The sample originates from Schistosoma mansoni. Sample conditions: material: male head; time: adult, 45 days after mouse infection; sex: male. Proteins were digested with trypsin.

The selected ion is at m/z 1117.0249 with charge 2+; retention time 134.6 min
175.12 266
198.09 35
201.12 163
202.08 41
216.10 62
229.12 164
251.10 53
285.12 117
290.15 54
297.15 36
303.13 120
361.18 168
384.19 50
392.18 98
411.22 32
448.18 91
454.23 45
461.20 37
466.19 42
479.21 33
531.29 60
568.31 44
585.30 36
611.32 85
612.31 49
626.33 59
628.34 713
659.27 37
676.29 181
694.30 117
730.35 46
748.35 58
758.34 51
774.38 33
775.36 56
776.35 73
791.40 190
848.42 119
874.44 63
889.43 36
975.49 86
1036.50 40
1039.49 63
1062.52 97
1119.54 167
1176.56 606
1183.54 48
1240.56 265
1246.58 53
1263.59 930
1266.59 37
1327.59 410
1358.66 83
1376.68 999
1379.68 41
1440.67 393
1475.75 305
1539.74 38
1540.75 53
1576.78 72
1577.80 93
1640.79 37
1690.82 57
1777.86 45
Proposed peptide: DLYSNTVLSGGSTM(+15.99)YPGIADR - confident
Molecular formula: C95H149N25O35S
Precursor error: -0.7 ppm
Bond coverage: 16 of 20
Order not fixed by the main ion series: D1-L2, G11-S12, T13-M14, G17-I18
Marked peaks:
175.12	y1
198.09	internal NT-H2O
201.12	a2
202.08	internal SN
216.10	internal NT
229.12	b2
251.10	internal YS
285.12	internal SNT-H2O
290.15	y2
303.13	internal SNT
361.18	y3
392.18	b3
454.23	internal PGIAD
461.20	b4-H2O
466.19	internal YSNT
479.21	b4
531.29	y5
611.32	y6-NH3
628.34	y6
676.29	b6-H2O
694.30	b6
774.38	y7-NH3
775.36	b7-H2O
791.40	y7
874.44	y8-CH4SO
889.43	b8-NH3
975.49	y9-CH4SO
1039.49	y9
1062.52	y10-CH4SO
1119.54	y11-CH4SO
1176.56	b12-H2O
1183.54	y11
1240.56	y12
1263.59	y13-CH4SO
1327.59	y13
1376.68	y14-CH4SO
1440.67	y14
1475.75	y15-CH4SO
1539.74	y15
1540.75	y15 13C
1640.79	y16
1690.82	y17-CH4SO
1777.86	y18-CH4SO